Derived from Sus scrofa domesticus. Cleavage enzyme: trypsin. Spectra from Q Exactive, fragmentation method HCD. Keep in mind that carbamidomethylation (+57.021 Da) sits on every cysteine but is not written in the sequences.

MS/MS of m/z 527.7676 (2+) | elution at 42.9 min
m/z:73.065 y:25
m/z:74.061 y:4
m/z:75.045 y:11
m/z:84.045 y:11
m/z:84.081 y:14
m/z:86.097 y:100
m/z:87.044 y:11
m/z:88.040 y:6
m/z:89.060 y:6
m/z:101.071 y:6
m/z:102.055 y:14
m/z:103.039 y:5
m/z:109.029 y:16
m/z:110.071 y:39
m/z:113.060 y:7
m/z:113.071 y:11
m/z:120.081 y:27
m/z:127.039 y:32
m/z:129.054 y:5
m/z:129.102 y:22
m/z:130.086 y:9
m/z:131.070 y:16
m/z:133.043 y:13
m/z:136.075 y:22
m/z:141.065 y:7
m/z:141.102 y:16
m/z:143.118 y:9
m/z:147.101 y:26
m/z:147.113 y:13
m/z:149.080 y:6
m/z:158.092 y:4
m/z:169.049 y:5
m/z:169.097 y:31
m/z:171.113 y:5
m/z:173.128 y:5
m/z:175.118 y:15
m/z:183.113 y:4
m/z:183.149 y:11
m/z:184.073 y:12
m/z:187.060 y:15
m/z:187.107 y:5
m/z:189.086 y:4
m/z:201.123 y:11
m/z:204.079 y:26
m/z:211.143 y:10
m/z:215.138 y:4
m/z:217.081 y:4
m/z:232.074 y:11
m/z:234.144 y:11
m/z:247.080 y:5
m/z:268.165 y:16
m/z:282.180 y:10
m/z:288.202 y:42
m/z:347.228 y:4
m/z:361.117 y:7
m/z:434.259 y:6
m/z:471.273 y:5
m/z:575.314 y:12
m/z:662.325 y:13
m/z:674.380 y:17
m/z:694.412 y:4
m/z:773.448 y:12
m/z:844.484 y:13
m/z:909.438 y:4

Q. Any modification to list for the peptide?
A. None to report.

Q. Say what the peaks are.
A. 147.113 [y1 +K], 234.144 [y2 +S], 347.228 [y3 +L], 434.259 [y4 +S], 694.412 [y6 +FL], 232.074 [b2 +CA], 361.117 [b3 +E], 129.102 [y1-H2O], 130.086 [y1-NH3], 133.043 [a1], 204.079 [a2], 84.045 [imm(E-H2O)], 84.081 [imm(K-NH3)], 86.097 [imm(L/I)], 102.055 [imm(E)], 120.081 [imm(F)]

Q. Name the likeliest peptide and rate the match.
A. CAEFLSLSK (very strong)
Likely co-fragmented peptide: LPAVVTADLR, 2+, precursor 527.82. Ions: 175.118 [y1], 211.143 [b2], 282.180 [b3], 288.202 [y2], 575.314 [y5], 674.380 [y6], 773.448 [y7], 844.484 [y8]